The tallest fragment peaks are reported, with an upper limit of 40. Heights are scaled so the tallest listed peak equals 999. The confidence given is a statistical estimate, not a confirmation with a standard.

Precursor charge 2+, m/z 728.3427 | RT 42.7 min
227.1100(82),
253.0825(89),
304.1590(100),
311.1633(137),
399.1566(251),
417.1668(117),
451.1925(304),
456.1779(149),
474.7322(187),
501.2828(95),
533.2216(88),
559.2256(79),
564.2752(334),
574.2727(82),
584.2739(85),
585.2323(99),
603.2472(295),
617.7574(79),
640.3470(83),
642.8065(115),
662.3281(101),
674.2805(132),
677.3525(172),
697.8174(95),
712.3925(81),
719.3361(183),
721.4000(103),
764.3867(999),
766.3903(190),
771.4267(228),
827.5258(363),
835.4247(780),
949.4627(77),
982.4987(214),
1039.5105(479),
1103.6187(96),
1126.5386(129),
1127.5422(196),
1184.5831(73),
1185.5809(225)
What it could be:
* GGGTGSGFASLLM(+15.99)ER, probability 0.99
Chemical formula: C60H98N18O22S
Theoretical neutral mass: 1454.6824 Da
Mass error: -7.9 ppm
Matched intensity: 64%
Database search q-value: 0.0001
Precursor neutral mass: 1454.671 Da
Order not shown by the fragments: T4-G5, E14-R15
Fragment ions: y2 at 304.1590, y3 at 451.1925, y4 at 564.2752, y5 at 677.3525, y6 at 764.3867, y7 at 835.4247, y8 at 982.4987, y9 at 1039.5105, y10 at 1126.5386, y12^2+ at 642.8065, b6 at 417.1668, y7-64 at 771.4267, b6-18 at 399.1566, b7-18 at 456.1779, b8-18 at 603.2472, b9-18 at 674.2805, parent-18^2+ at 719.3361

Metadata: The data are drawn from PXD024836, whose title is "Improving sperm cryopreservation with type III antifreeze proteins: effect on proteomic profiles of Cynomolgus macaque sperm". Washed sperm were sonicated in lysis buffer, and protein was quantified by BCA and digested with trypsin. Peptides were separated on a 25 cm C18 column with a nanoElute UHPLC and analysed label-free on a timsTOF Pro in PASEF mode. Peptides were generated by digestion with trypsin. What were the spectra measured on? timsTOF Pro.